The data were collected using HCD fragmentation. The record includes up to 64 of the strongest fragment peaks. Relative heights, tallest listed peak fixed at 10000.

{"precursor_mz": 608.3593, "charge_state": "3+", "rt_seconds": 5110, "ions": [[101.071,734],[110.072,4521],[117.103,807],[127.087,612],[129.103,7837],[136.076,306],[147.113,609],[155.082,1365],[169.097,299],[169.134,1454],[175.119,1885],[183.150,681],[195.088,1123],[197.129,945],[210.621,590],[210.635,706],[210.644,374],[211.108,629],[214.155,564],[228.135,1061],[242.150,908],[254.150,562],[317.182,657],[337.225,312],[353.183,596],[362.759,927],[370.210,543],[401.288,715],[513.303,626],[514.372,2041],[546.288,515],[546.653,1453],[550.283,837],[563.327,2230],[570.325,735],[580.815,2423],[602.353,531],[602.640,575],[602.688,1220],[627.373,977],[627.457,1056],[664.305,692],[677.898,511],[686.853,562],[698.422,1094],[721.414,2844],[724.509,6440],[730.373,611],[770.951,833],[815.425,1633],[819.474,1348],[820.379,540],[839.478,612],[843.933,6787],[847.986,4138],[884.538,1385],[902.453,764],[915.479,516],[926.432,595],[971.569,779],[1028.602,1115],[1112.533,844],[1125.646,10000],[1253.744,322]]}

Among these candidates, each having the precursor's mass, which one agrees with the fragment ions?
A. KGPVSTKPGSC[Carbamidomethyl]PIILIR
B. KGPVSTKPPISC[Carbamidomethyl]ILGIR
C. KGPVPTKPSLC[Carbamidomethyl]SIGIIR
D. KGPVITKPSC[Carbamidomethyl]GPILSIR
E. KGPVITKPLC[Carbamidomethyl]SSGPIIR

A, KGPVSTKPGSC[Carbamidomethyl]PIILIR.

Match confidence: 99%
Peak assignments:
ion	m/z
y10	1125.646
y6	724.509
y16^2+	847.986
y13^2+	721.414
y10^2+	563.327
y4	514.372
y1	175.119
internal PV-28	169.134
y15^3+	546.653
y7	884.538
internal GP	155.082
y15^2+	819.474
precursor-17^3+	602.688
y9	1028.602
b7	698.422
y5	627.457
y11^2+	627.373
internal PV	197.129
y6^2+	362.759
b11^2+	550.283
y14^2+	770.951
y8	971.569
b6	570.325
y3	401.288
internal STK	317.182
internal PVSTK	513.303
y16-17^2+	839.478
internal GP-28	127.087
internal GPV	254.150
internal KPGS	370.210
precursor-18^3+	602.353
y12^2+	677.898
y11	1253.744
b2-17	169.097